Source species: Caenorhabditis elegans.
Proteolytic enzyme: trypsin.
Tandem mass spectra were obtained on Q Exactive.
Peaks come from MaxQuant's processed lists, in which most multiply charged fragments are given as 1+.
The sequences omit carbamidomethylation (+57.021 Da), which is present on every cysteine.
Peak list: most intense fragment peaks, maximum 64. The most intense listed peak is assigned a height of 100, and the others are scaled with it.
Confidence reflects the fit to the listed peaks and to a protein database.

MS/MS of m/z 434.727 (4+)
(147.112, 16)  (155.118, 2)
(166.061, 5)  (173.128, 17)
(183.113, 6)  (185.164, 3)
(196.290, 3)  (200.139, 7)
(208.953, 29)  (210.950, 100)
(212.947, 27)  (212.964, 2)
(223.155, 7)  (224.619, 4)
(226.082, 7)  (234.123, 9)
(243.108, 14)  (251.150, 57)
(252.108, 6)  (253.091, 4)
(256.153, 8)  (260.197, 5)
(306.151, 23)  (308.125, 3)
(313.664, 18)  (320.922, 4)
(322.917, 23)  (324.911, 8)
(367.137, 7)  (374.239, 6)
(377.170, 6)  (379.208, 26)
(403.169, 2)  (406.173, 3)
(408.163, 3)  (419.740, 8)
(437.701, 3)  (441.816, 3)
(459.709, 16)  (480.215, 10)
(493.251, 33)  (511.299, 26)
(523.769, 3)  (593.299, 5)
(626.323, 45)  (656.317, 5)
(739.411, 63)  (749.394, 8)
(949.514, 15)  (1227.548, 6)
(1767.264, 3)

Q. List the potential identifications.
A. LHQNYNQVIDHNLK, near certain

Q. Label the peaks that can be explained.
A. y6 739.411, b2 251.150, y5 626.323, b4 493.251, y4 511.299, b3 379.208, y5^2 313.664, y1 147.112, y8-NH3 949.514, int QN 243.108, y7^2 419.740, y4^2 256.153, int DHN 367.137, a2 223.155, y3 374.239, int HN 252.108, b6-NH3^2 377.170, y2 260.197, b5 656.317, int DH 253.091, int QNY 406.173